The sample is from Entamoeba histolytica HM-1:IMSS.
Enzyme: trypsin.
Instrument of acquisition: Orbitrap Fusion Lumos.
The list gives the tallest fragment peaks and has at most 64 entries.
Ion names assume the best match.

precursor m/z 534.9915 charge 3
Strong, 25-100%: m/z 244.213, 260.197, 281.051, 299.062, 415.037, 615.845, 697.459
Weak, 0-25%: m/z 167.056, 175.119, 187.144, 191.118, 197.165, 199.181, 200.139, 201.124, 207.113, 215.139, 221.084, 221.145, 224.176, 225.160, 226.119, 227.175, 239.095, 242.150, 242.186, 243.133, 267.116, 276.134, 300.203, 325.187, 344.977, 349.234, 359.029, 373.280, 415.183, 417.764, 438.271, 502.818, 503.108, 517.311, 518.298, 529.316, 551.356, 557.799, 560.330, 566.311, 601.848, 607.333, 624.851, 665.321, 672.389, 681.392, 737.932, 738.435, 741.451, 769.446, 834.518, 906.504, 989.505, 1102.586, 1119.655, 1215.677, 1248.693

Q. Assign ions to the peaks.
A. 187.144 [y3++], 224.176 [b2-H2O], 225.160 [b2-NH3], 242.186 [b2], 260.197 [y2], 325.187 [internal PQV], 349.234 [y6++], 373.280 [y3], 415.183 [internal IEDG], 417.764 [y7++], 438.271 [internal PQVI], 502.818 [y9++], 529.316 [prec-NH3+++], 551.356 [internal PQVII], 557.799 [b10-NH3++], 560.330 [y10++], 566.311 [b10++], 607.333 [b11-NH3++], 615.845 [b11++], 624.851 [y11++], 672.389 [b12++], 681.392 [y12++], 697.459 [y6], 737.932 [y13++], 738.435 [y13++ iso1], 741.451 [a7], 769.446 [b7], 834.518 [y7], 906.504 [b8], 1119.655 [y10], 1248.693 [y11]

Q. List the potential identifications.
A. KLIEDGIHPQVIIK, probability 0.99